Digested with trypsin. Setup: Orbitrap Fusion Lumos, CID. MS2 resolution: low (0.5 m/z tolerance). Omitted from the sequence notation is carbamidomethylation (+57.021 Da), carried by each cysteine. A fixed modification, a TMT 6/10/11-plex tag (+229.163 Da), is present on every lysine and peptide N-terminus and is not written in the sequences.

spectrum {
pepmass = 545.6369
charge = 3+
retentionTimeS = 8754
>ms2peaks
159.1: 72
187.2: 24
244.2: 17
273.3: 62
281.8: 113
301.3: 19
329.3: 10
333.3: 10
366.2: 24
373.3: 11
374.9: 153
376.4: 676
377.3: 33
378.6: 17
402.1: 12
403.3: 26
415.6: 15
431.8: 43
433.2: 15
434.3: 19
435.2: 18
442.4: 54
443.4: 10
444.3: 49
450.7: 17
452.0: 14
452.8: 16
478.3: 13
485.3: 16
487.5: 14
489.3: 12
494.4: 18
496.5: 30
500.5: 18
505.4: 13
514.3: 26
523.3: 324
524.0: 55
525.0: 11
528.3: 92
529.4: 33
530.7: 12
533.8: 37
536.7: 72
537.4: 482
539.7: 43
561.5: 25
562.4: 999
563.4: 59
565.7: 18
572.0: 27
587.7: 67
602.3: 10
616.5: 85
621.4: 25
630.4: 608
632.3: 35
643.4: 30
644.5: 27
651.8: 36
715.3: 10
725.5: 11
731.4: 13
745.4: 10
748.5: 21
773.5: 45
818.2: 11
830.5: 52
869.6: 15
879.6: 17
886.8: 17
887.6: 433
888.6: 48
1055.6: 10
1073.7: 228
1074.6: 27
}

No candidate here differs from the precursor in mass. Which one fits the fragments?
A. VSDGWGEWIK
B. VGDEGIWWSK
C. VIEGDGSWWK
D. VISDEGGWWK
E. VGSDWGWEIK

Answer D: VISDEGGWWK. Count of matched b and y ions: 4 for A, 3 for B, 9 for C, 16 for D and 4 for E.

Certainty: 0.99
Annotation: 159.1 -> W immonium, 281.8 -> y2++, 374.9 -> y3++, 376.4 -> y1, 377.3 -> y1 13C, 403.3 -> y4++, 431.8 -> y5++, 442.4 -> b2, 443.4 -> b2 13C, 444.3 -> b7++, 496.5 -> y6++, 528.3 -> b8-H2O++, 537.4 -> b8++, 562.4 -> y2, 563.4 -> y2 13C, 616.5 -> a4, 621.4 -> b9-H2O++, 630.4 -> b9++, 644.5 -> b4, 748.5 -> y3, 773.5 -> b5, 830.5 -> b6, 887.6 -> b7, 888.6 -> b7 13C, 1073.7 -> b8, 1074.6 -> b8 13C